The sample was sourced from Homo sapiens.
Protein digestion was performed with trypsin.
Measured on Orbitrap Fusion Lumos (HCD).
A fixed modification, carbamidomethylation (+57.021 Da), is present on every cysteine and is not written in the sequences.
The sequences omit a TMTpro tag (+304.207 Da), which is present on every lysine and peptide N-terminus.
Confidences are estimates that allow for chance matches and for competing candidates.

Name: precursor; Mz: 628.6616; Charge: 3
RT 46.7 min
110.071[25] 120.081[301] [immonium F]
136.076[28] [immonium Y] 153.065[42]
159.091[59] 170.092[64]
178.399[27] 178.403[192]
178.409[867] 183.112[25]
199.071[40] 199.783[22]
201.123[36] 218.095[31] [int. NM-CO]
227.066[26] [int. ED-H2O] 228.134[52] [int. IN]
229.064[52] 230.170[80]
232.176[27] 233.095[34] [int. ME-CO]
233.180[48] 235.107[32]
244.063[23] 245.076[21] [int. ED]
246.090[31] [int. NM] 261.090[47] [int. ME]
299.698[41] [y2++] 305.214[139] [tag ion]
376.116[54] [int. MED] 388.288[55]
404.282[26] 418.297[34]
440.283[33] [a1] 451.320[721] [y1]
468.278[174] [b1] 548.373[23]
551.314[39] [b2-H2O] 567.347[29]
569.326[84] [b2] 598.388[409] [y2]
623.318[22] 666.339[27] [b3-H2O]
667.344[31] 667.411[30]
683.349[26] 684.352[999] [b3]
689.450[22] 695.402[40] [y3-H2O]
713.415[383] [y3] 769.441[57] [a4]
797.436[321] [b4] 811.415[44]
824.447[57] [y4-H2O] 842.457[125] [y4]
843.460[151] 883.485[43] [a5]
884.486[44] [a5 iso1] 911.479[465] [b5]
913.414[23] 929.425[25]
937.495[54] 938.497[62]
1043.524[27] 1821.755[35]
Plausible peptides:
1. YTDINMEDFK: confident
Modifications: only the fixed ones
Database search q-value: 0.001
Protein: DNA topoisomerase 2-binding protein 1 (TOPBP1, Q92547)
Residues: 187-196
Residues the ladder does not order: none